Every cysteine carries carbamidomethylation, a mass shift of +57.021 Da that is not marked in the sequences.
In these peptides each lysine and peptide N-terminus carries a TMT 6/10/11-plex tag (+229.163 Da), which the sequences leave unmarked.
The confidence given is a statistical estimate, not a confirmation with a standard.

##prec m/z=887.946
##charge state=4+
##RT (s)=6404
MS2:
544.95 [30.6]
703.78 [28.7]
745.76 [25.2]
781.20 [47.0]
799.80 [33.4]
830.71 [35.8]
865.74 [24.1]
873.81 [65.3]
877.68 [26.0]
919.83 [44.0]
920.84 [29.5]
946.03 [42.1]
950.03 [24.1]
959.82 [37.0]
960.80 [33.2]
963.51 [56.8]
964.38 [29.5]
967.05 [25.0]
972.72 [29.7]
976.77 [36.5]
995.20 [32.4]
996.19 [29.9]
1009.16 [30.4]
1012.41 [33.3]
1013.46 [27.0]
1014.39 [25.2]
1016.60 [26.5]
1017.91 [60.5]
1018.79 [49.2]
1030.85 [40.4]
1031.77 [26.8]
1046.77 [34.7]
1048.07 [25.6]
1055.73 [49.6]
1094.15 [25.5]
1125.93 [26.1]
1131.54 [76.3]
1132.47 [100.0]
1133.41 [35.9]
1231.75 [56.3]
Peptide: CNSIRVEGGTWAVYERPNFAGYMYILPR, probability 0.99
Modified residues: only the fixed ones | Elemental formula: C158[13C]4H243N42[15N]O43S2 | Calculated mass: 3547.7696 Da | Explained intensity: 29% | From protein: Gamma-crystallin S (CRYGS, P06504) | Organism: Bos taurus | Measured neutral mass: 3547.755 Da | Residues whose order the peaks leave open: C1-E7, G8-W11, Y14-E15, R16-A20, Y22-I25, L26-P27
Marked peaks: 1012.41 -> y8; 995.20 -> y16^2; 1030.85 -> y17^2; 544.95 -> b7^2; 745.76 -> b11^2; 781.20 -> b12^2; 830.71 -> b13^2; 976.77 -> b15^2; 865.74 -> b21^3; 1055.73 -> b25^3; 1125.93 -> b27^3; 1094.15 -> b17-H2O^2; 1013.46 -> y8 isotope

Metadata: Species in the dataset: Homo sapiens and Bos taurus. Sample conditions: material: eye lens; extract: tryptic peptides, high-pH reversed-phase fraction; fraction: 4. The enzyme used for digestion was trypsin. Peptides were fragmented with CID and the spectra were recorded on Orbitrap Fusion Lumos. Low-resolution MS/MS; allow 0.5 m/z on fragment masses.